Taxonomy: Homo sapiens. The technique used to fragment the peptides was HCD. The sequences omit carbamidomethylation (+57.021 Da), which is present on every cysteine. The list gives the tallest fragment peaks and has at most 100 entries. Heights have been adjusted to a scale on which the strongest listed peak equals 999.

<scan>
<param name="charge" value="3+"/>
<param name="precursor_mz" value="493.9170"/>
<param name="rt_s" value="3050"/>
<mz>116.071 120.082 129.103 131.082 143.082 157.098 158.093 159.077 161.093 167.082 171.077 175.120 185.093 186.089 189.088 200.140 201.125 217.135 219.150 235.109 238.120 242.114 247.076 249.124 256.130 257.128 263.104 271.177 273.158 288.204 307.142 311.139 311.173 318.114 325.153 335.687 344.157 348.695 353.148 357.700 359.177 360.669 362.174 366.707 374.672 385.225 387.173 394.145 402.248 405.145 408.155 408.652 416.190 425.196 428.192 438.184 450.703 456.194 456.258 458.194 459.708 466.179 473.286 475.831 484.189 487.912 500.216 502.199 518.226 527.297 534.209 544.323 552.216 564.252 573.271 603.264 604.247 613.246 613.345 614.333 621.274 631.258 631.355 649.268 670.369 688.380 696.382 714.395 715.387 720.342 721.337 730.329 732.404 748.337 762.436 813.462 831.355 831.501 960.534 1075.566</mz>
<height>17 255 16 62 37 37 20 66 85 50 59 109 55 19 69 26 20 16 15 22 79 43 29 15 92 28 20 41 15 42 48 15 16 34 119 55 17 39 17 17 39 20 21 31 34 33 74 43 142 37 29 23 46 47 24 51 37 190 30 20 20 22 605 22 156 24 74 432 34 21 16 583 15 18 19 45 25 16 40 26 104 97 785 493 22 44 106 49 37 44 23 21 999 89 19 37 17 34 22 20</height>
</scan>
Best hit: PSAMDFVTSAANLR (almost certain, 99%)
Mods: none | Molecular formula: C63H102N18O21S | Error: +7.0 ppm | Intensity explained: 80% | Cleavages seen: 12 of 13 | Protein: SUMO-activating enzyme subunit 2 (UBA2, Q9UBT2) | Position in protein: 349-362 | Order not shown by the fragments: P1-S2
Annotated peaks:
m/z 120.08: Imm-F
m/z 131.08: internal-SA-CO
m/z 143.08: internal-AA
m/z 157.10: a2+
m/z 158.09: y1-NH3+
m/z 159.08: internal-SA
m/z 161.09: internal-TS-CO
m/z 167.08: b2-H2O+
m/z 171.08: internal-TS-H2O
m/z 175.12: y1+
m/z 185.09: b2+
m/z 186.09: internal-AN
m/z 189.09: internal-TS
m/z 201.13: internal-VT
m/z 235.11: internal-DF-CO
m/z 238.12: b3-H2O+
m/z 247.08: internal-MD
m/z 256.13: b3+
m/z 257.13: internal-AAN
m/z 263.10: internal-DF
m/z 271.18: y2-NH3+
m/z 288.20: y2+
m/z 318.11: internal-AMD
m/z 344.16: internal-SAAN
m/z 357.70: y7-H2O++
m/z 359.18: a4+
m/z 362.17: internal-DFV
m/z 366.71: y7++
m/z 385.23: y3-NH3+
m/z 387.17: b4+
m/z 394.15: internal-MDF
m/z 402.25: y3+
m/z 405.15: internal-SAMD
m/z 456.26: y4-NH3+
m/z 473.29: y4+
m/z 484.19: b5-H2O+
m/z 487.91: parent-H2O+++
m/z 502.20: b5+
m/z 527.30: y5-NH3+
m/z 544.32: y5+
m/z 613.35: y6-H2O+
m/z 614.33: y6-NH3+
m/z 621.27: a6+
m/z 631.26: b6-H2O+
m/z 631.36: y6+
m/z 649.27: b6+
m/z 714.40: y7-H2O+
m/z 720.34: a7+
m/z 730.33: b7-H2O+
m/z 732.40: y7+
m/z 748.34: b7+
m/z 813.46: y8-H2O+
m/z 960.53: y9-H2O+
m/z 1075.57: y10-H2O+